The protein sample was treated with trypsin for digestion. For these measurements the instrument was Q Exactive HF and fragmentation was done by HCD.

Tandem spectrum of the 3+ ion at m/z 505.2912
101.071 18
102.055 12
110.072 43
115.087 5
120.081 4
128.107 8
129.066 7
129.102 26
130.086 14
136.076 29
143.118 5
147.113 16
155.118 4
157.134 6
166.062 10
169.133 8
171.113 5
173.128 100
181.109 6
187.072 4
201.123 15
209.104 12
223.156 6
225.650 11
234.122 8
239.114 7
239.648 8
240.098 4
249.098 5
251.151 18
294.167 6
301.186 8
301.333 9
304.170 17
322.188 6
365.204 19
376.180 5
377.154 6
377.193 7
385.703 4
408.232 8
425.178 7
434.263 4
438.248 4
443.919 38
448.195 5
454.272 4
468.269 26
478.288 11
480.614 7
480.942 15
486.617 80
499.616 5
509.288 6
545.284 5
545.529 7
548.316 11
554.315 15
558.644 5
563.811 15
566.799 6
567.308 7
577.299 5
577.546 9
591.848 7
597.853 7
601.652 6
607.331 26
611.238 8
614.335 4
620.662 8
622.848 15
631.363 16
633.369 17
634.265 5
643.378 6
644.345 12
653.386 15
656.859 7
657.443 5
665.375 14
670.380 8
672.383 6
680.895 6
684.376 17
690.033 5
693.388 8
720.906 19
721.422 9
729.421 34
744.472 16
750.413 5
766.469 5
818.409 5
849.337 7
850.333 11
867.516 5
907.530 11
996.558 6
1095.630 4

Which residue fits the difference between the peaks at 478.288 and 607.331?
Difference 129.043, in line with glutamate (E) (residue mass 129.043).

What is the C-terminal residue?
Lysine, written K.

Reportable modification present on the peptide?
No modifications to list.

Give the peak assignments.
101.071,immonium Q
102.055,immonium E
110.072,immonium H
129.102,y1-H2O
130.086,y1-NH3
136.076,immonium Y
147.113,y1
239.648,b4++
294.167,b2
304.170,b5++
365.204,b3
385.703,b6++
454.272,y7++
478.288,b4
499.616,parent-NH3+++
563.811,b9++
607.331,b5
657.443,y5
670.380,y11-H2O++
684.376,b11++
744.472,y6
907.530,y7

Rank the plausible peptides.
RHALEYSLRIQK
How sure: very strong
Probable co-eluting peptide: LHAVVETLVNHRK, 3+, precursor 505.96. Ions: b2 251.151, b3 322.188, y4 554.315, y5 653.386, b7 750.413, y6 766.469, y7 867.516, y8 996.558, y9 1095.630